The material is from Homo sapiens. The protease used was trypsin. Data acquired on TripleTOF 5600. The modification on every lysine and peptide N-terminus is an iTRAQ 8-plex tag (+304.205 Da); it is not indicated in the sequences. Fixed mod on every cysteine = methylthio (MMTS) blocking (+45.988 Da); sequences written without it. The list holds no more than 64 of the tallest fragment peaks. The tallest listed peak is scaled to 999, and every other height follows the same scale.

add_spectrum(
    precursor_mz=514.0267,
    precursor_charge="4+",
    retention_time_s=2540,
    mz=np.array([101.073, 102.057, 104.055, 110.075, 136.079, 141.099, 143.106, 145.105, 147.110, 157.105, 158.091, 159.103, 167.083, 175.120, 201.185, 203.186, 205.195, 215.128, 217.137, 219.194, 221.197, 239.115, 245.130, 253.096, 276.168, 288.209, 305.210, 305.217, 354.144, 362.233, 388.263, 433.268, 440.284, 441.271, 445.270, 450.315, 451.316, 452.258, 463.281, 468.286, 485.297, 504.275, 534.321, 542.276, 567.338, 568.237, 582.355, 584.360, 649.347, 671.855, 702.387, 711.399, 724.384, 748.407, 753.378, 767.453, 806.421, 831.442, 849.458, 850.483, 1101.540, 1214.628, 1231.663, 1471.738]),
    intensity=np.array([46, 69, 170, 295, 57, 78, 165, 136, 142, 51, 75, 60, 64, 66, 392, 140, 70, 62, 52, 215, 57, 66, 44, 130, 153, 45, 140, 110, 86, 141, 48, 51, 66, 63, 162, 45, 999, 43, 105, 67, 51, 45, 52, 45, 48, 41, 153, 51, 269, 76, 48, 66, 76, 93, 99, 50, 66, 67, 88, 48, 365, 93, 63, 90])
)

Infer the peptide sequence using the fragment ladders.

Neutral precursor mass: 2052.078 Da, from m/z 514.0267 at charge 4+.

y ions read from the C-terminal end; the starting point is water plus a proton (19.018):
y1 451.316: +432.298 = K(+304.21)
y2 582.355: +131.039 = M
y3 711.399: +129.044 = E
Beyond the last y ion, up to the whole peptide (MH+): 1341.69 = residues not identified by this step

b ladder, starting at 1.007 for a proton, read from the N-terminus:
b1 362.233: +361.226 = G with the terminal +304.21
b2 463.281: +101.048 = T
b3 534.321: +71.040 = A
b4 649.347: +115.026 = D
b5 748.407: +99.060 = V
b6 849.458: +101.051 = T
b8 1101.540: +252.082 = possibly D + H (order not shown)
b9 1214.628: +113.088 = L/I
b11 1471.738: +257.110 = possibly A + W, or E + Q (order not shown)
From the final b ion to the whole peptide (MH+ minus water): 563.34 = possibly K(+304.21) + M (order not shown)

Joining the ladders at b 1214.628 and y 711.399: 128.07 = Q

Result: GTADVT(252.082 Da)LQEMK, incomplete where a mass is shown. L is written for L/I.

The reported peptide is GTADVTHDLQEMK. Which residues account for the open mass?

252.082: HD, 252.086 by calculation
Peptide mass: 2052.077 Da (calculated).

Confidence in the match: secure
Assignments: immonium M at 104.06, internal TH at 239.12, tag ion at 305.21, b1 at 362.23, b2-18 at 445.27, y1 at 451.32, b2 at 463.28, b3 at 534.32, b8-18(2+) at 542.28, y2 at 582.36, b4 at 649.35, b10(2+) at 671.86, y3 at 711.40, b5 at 748.41, b6-18 at 831.44, b6 at 849.46, b8 at 1101.54, b9 at 1214.63, b11 at 1471.74